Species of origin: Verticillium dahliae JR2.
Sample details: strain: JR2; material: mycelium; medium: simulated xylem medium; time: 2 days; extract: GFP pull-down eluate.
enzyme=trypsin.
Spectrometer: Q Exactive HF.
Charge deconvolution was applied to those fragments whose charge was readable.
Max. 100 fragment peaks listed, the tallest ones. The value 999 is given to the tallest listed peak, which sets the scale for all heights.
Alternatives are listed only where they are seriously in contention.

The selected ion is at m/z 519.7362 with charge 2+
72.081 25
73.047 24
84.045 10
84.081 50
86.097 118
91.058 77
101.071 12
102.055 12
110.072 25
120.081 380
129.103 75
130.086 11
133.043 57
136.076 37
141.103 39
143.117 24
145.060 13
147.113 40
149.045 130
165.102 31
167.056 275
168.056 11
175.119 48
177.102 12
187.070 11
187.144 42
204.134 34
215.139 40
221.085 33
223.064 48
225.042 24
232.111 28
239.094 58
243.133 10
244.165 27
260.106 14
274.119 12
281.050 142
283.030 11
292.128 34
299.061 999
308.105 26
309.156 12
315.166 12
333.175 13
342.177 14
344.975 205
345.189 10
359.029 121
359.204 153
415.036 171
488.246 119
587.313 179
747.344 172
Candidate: SGFC[+57.0215]VEPSR (prob. 99%)
Molecular formula: C43H67N13O15S
Calculated mass: 1037.4600 Da
Error: -2.1 ppm
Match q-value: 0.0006
Species: Verticillium dahliae
Neutral mass: 1037.458 Da
Residues whose order the peaks leave open: S1-G2, P7-S8
Peak assignments: y1 (175.119); y3 (359.204); y4 (488.246); y5 (587.313); y6 (747.344); b2 (145.060); b3 (292.128); y3-NH3 (342.177); b3-H2O (274.119); imm(V) (72.081); imm(E-H2O) (84.045); imm(E) (102.055); imm(F) (120.081); imm(C(cam)) (133.043)